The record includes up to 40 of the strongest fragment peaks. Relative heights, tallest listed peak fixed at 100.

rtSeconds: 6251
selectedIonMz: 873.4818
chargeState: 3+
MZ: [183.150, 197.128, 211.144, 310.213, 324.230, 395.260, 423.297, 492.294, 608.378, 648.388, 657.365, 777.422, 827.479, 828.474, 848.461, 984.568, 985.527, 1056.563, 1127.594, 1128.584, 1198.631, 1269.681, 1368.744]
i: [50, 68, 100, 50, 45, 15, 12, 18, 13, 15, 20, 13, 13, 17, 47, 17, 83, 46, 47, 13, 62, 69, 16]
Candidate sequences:
* VPLLANVGGAADATVAAAAHAEGVGLFR	very likely, 90%
Elemental formula: C116H188N34O35
Mass error: +9.9 ppm
Bond coverage: 14 of 27
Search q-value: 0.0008
Measured neutral mass: 2617.424 Da
Order not shown by the fragments: V1-P2, A5-N6, V7-T14, G23-V24, G25-R28
Explained peaks:
183.150,internal PL-CO
197.128,b2
211.144,internal PL
310.213,b3
324.230,internal PLL
423.297,b4
492.294,y4
608.378,b6
648.388,y6
777.422,y7
848.461,y8
985.527,y9
1056.563,y10
1127.594,y11
1198.631,y12
1269.681,y13
1368.744,y14

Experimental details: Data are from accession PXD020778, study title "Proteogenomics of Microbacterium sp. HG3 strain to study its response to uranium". Source species: Microbacterium sp. Sample details: strain: HG3. Digestion enzyme: trypsin. Note that the instrument was Q Exactive HF.